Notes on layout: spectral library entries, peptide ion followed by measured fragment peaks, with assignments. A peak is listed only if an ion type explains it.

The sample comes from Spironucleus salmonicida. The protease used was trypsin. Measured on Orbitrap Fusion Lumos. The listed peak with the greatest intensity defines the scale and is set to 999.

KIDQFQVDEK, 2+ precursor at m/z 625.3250
> (129.102, 917) y1-H2O+
> (130.086, 104) y1-NH3+
> (147.112, 140) y1+
> (258.144, 663) y2-H2O+
> (276.155, 522) y2+
> (339.202, 103) b3-H2O+
> (357.212, 99) b3+
> (391.181, 293) y3+
> (490.248, 161) y4+
> (616.807, 173) prec-NH3++
> (760.393, 121) b6+
> (765.374, 325) y6+
> (893.435, 138) y7+
> (974.489, 601) b8+
> (1008.462, 999) y8+
> (1103.532, 171) b9+
> (1121.547, 496) y9+
Match confidence: 99%

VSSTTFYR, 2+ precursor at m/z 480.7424
> (120.081, 27) immonium F
> (136.076, 28) immonium Y
> (159.113, 282) a2+
> (169.096, 27) b2-H2O+
> (175.119, 179) y1+
> (187.108, 186) b2+
> (249.124, 34) int(TF)
> (321.155, 60) y2-NH3+
> (338.181, 55) y2+
> (357.175, 43) b4-H2O+
> (485.249, 155) y3+
> (586.298, 299) y4+
> (687.347, 238) y5+
> (774.377, 999) y6+
> (843.400, 72) y7-H2O+
> (844.396, 74) y7-H2O+ M+1
> (861.410, 979) y7+
Match confidence: 99%

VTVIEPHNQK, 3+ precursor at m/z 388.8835
> (129.102, 98) y1-H2O+
> (173.128, 574) a2+
> (185.164, 66) int(VI-CO)
> (201.123, 262) b2+
> (213.159, 57) int(VI)
> (312.166, 82) y5++
> (526.273, 151) y4+
> (623.323, 999) y5+
> (734.360, 140) y6-H2O+
> (752.365, 161) y6+
> (865.451, 370) y7+
Match confidence: 99%

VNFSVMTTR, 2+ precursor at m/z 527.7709
> (120.080, 81) immonium F
> (175.118, 70) y1+
> (186.123, 40) a2+
> (197.091, 114) b2-NH3+
> (214.117, 318) b2+
> (234.122, 88) int(NF-CO)
> (259.138, 21) y2-NH3+
> (262.117, 23) int(NF)
> (360.186, 25) y3-NH3+
> (361.185, 34) b3+
> (377.212, 131) y3+
> (430.206, 34) b4-H2O+
> (431.189, 22) b4-NH3+
> (508.253, 448) y4+
> (607.320, 507) y5+
> (694.350, 737) y6+
> (841.419, 999) y7+
> (938.435, 88) y8-NH3+
> (955.460, 266) y8+
Match confidence: 99%